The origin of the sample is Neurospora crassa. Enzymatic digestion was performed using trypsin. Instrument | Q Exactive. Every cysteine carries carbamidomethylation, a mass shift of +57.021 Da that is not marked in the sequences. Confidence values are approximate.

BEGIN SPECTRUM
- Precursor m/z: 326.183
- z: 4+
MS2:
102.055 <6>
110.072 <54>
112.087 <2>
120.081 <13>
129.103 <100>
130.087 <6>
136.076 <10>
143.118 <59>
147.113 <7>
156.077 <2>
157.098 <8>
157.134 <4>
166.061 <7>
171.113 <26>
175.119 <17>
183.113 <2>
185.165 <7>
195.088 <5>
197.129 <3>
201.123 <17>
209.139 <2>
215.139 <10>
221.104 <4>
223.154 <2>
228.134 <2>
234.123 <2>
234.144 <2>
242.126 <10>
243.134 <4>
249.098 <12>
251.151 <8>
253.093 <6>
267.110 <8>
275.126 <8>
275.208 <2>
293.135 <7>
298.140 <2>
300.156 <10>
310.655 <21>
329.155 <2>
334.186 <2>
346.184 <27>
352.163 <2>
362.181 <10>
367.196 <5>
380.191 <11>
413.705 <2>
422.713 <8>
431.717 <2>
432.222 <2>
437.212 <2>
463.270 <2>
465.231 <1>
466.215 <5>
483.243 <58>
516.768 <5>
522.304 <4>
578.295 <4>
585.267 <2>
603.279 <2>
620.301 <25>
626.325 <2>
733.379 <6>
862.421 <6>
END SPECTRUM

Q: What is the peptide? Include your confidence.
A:
1) GVIGLEIHHGNR [very high, 99%]

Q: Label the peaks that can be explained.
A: 102.055 immonium E, 110.072 immonium H, 112.087 immonium R-NH3, 129.103 a2, 143.118 int(IG-CO), 157.098 b2, 171.113 int(IG), 175.119 y1, 195.088 int(HG), 215.139 int(LE-CO), 223.154 int(IH-CO), 242.126 y4^2, 243.134 int(LE), 251.151 int(IH), 275.126 int(HH), 300.156 int(GLE), 310.655 y5^2, 329.155 y3-NH3, 346.184 y3, 362.181 int(EIH-H2O), 367.196 y6^2, 380.191 int(EIH), 422.713 y7-H2O^2, 431.717 y7^2, 432.222 y7^2+i, 465.231 y4-H2O, 466.215 y4-NH3, 483.243 y4, 516.768 y9^2, 603.279 y5-NH3, 620.301 y5, 733.379 y6, 862.421 y7

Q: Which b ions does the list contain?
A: b2.

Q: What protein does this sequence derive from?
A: 60S ribosomal protein L9 (NCU02744, Q7SGA6), residues 51 to 62.